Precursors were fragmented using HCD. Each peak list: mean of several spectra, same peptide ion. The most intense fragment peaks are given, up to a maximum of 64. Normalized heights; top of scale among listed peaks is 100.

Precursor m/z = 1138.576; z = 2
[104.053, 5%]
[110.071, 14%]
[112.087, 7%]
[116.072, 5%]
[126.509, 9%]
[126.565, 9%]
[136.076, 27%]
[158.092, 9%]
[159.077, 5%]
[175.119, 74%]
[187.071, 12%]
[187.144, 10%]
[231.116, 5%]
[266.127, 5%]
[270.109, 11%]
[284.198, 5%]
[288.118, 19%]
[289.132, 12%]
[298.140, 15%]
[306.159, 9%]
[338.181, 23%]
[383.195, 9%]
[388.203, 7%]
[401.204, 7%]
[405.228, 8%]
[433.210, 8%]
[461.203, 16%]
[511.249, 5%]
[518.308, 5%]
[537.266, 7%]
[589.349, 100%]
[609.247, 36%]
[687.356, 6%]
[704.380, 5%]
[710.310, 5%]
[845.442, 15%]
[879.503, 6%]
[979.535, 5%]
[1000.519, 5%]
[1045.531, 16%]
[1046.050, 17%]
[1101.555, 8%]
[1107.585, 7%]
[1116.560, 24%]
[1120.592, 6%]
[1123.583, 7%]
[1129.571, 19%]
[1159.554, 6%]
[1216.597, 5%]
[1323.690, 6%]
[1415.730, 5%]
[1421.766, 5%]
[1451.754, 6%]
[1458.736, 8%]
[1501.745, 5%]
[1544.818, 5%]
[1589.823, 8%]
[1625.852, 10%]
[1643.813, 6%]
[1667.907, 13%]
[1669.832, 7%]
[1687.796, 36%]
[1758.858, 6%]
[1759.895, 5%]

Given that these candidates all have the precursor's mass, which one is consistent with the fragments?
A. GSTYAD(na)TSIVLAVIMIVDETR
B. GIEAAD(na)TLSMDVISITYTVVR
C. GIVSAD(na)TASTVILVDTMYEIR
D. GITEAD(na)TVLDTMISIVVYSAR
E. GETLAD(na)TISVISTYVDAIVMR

The answer is GETLAD(na)TISVISTYVDAIVMR, option E.

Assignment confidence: 99%
Ions assigned: 589.349 = y5 | 175.119 = y1 | 1687.796 = b16 | 609.247 = b6 | 136.076 = imm. Y | 1129.571 = parent-H2O++ | 288.118 = b3 | 1046.050 = y19++ 13C | 1045.531 = y19++ | 1667.907 = y15 | 289.132 = y2-NH3 | 187.071 = b2 | 270.109 = b3-H2O | 158.092 = y1-NH3 | 306.159 = y2 | 383.195 = b4-H2O | 1101.555 = y20-NH3++ | 405.228 = y3 | 401.204 = b4 | 388.203 = y3-NH3 | 112.087 = imm. R-NH3 | 687.356 = y6-NH3 | 1758.858 = b17 | 231.116 = int(VM) | 104.053 = imm. M | 284.198 = int(AIV) | 159.077 = a2 | 704.380 = y6 | 710.310 = b7 | 518.308 = y4